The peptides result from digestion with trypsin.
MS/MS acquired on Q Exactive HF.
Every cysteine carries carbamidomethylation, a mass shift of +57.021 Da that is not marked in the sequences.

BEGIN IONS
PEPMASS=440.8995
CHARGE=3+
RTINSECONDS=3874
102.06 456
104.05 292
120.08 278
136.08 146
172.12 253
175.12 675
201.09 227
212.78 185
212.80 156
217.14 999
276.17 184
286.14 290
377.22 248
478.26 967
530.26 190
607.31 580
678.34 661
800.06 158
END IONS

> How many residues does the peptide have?
Number of residues: 12.

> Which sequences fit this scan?
MIADVLAETTTR (0.99)

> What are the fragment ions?
175.12: y1
276.17: y2
377.22: y3
478.26: y4
607.31: y5
678.34: y6
530.26: b5
217.14: a2
201.09: int(AE)
286.14: int(ADV)
102.06: Imm-E
104.05: Imm-M

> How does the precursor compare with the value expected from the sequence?
The calculated m/z is 440.8991, so the error is +0.9 ppm.

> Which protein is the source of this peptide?
Ribosome-recycling factor (frr, A0A4Y4B2C8, Microbacterium maritypicum), residues 1 to 12.

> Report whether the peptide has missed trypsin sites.
There are none.